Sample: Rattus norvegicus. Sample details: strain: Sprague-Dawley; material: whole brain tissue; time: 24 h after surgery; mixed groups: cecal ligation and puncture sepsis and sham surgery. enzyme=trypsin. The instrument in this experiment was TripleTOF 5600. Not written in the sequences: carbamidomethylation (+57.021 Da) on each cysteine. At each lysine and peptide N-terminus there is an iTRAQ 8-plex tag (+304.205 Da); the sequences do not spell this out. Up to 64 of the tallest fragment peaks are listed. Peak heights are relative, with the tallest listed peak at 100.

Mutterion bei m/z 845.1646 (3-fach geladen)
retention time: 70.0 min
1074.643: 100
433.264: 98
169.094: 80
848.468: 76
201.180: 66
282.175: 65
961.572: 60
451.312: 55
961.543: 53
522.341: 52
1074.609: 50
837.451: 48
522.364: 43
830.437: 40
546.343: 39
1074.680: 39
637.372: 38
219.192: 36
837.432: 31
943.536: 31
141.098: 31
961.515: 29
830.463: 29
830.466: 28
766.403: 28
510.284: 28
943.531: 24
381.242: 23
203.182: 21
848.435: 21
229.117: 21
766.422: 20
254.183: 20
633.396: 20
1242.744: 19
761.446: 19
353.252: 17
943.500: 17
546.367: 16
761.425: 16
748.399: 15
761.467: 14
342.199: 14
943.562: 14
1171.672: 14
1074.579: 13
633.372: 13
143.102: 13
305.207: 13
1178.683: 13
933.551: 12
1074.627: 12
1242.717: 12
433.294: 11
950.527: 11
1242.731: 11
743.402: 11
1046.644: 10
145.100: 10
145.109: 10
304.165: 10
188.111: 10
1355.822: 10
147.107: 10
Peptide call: QLSQSLLPAIVELAEDAK
ID confidence: 99%
PTMs: only the fixed ones; Monoisotopic mass: 2532.4624 Da; Precursor error: +3.8 ppm
Peak identities:
1074.643: 100 = b7
433.264: 98 = b1
169.094: 80 = n/a
848.468: 76 = b5
201.180: 66 = n/a
282.175: 65 = n/a
961.572: 60 = b6
451.312: 55 = y1
961.543: 53 = n/a
522.341: 52 = n/a
1074.609: 50 = n/a
837.451: 48 = y5
522.364: 43 = y2
830.437: 40 = n/a
546.343: 39 = n/a
1074.680: 39 = n/a
637.372: 38 = y3
219.192: 36 = n/a
837.432: 31 = n/a
943.536: 31 = n/a
141.098: 31 = n/a
961.515: 29 = n/a
830.463: 29 = n/a
830.466: 28 = b5-H2O
766.403: 28 = n/a
510.284: 28 = n/a
943.531: 24 = n/a
381.242: 23 = n/a
203.182: 21 = n/a
848.435: 21 = n/a
229.117: 21 = n/a
766.422: 20 = y4
254.183: 20 = n/a
633.396: 20 = b3
1242.744: 19 = n/a
761.446: 19 = b4
353.252: 17 = n/a
943.500: 17 = n/a
546.367: 16 = n/a
761.425: 16 = n/a
748.399: 15 = n/a
761.467: 14 = n/a
342.199: 14 = internal-IVE
943.562: 14 = b6-H2O
1171.672: 14 = n/a
1074.579: 13 = n/a
633.372: 13 = n/a
143.102: 13 = n/a
305.207: 13 = n/a
1178.683: 13 = n/a
933.551: 12 = n/a
1074.627: 12 = n/a
1242.717: 12 = n/a
433.294: 11 = n/a
950.527: 11 = y6
1242.731: 11 = b9
743.402: 11 = n/a
1046.644: 10 = a7
145.100: 10 = n/a
145.109: 10 = n/a
304.165: 10 = n/a
188.111: 10 = n/a
1355.822: 10 = b10
147.107: 10 = n/a